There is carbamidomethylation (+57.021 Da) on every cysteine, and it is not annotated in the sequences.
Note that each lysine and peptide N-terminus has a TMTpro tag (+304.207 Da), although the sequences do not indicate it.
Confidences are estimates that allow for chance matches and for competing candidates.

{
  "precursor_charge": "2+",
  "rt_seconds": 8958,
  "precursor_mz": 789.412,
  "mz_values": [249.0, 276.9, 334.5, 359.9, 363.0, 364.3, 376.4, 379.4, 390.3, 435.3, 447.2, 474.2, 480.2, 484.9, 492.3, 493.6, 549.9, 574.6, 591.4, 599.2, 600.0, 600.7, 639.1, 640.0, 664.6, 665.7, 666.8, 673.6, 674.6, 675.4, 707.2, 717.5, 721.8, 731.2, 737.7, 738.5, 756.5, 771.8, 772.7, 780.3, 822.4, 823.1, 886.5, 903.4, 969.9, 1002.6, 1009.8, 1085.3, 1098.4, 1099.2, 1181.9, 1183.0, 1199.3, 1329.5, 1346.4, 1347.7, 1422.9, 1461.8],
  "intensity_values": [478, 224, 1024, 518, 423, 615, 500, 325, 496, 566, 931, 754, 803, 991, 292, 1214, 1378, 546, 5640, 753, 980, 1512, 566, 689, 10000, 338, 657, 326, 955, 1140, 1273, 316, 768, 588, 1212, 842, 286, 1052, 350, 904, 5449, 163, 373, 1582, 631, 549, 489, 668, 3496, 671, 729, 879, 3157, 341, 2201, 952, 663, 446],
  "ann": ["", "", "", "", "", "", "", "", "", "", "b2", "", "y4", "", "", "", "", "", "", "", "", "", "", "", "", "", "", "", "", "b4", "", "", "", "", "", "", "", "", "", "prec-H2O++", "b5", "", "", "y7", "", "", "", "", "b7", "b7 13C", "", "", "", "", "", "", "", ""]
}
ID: AAEVFFETFNV 99%
Modified residues: only the fixed ones
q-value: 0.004
Order taken from the database: A1-A2, E3-V4, F6-E7, T8-V11

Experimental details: The sample originates from Mus musculus. Conditions of this sample: material: retina; mixed conditions: nine mouse strains at 4, 12 and 18 months, both sexes, plus pooled carrier channel. Protein cleavage by trypsin. How were the spectra acquired? On Orbitrap Eclipse, using CID. The fragment scans are low resolution (about ±0.5 m/z).